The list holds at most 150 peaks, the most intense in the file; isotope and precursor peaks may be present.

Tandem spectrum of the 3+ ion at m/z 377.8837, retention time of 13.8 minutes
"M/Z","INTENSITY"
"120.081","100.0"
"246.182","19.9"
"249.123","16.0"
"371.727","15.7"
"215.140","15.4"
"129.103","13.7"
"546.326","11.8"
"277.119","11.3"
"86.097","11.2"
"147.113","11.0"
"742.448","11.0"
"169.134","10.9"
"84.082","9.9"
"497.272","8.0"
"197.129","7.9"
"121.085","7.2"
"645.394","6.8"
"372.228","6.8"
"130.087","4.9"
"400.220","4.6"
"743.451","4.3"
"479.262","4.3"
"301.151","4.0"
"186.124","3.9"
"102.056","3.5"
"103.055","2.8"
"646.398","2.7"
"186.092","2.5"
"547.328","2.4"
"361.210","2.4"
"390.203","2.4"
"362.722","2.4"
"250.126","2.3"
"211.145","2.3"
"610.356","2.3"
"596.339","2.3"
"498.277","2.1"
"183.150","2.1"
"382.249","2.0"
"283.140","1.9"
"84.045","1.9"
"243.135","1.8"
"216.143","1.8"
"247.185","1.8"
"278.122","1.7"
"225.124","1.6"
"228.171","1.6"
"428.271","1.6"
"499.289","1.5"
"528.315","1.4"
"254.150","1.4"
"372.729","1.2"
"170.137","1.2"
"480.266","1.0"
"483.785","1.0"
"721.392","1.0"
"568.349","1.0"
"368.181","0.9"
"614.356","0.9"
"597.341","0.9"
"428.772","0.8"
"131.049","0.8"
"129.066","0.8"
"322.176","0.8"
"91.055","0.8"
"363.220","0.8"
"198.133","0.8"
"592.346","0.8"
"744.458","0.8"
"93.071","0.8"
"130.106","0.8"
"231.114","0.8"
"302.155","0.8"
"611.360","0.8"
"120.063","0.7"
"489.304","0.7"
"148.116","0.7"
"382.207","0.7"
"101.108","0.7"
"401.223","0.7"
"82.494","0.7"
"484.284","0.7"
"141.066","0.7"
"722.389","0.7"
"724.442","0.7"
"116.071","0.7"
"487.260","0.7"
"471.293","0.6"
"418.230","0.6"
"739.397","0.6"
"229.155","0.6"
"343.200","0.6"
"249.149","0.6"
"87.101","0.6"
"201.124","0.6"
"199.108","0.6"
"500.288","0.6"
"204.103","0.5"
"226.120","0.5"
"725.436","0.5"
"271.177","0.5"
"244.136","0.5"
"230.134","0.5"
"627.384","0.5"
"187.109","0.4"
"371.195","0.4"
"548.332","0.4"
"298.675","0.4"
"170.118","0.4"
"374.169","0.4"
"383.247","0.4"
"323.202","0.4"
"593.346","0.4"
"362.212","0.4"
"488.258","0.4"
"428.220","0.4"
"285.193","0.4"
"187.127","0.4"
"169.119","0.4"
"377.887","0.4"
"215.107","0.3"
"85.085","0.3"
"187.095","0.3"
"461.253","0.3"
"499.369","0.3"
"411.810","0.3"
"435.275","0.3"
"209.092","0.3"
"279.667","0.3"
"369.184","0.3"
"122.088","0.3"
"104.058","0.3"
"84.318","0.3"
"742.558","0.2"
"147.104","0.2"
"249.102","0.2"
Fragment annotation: no ion series assigned
Best hit: no confident match

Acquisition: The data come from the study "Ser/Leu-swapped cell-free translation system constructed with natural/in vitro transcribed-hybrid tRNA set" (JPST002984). Conditions of this sample: organism: none (cell-free translation system, Escherichia coli components); material: cell-free translation products (peptides). Digestion enzyme: trypsin. Setup: Q Exactive, HCD.